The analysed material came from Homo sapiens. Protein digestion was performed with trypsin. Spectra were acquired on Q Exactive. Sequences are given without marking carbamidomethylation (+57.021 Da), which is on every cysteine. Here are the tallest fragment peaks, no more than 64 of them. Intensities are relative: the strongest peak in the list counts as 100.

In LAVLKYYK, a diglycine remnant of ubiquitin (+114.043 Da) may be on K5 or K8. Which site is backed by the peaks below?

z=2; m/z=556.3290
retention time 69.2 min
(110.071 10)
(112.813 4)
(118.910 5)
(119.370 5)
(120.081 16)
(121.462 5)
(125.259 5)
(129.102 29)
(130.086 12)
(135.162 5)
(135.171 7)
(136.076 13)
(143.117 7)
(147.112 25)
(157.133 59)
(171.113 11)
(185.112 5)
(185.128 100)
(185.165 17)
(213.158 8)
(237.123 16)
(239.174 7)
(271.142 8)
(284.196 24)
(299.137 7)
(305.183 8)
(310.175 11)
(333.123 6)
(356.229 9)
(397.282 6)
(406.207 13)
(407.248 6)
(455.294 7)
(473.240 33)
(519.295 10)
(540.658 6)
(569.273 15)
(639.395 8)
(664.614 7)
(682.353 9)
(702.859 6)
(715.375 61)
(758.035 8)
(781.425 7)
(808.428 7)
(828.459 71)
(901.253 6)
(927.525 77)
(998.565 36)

The signal assigned to y1 at 147.112, y2 at 310.175 and y3 at 473.240 is compatible with K5 and not with K8. LAVLK[GG]YYK, with K5 as the site.

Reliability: 0.99
Matched peaks: 185.128 [b2], 927.525 [y6], 828.459 [y5], 715.375 [y4], 157.133 [a2], 998.565 [y7], 473.240 [y3], 129.102 [y1-H2O], 147.112 [y1], 284.196 [b3], 185.165 [int VL-CO], 569.273 [int K[GG]YY], 406.207 [int K[GG]Y], 136.076 [imm(Y)], 130.086 [y1-NH3], 310.175 [y2], 171.113 [int AV], 519.295 [int LK[GG]Y], 682.353 [int LK[GG]YY], 356.229 [int LK[GG]], 213.158 [int VL], 455.294 [int VLK[GG]], 143.117 [int AV-CO], 397.282 [b4]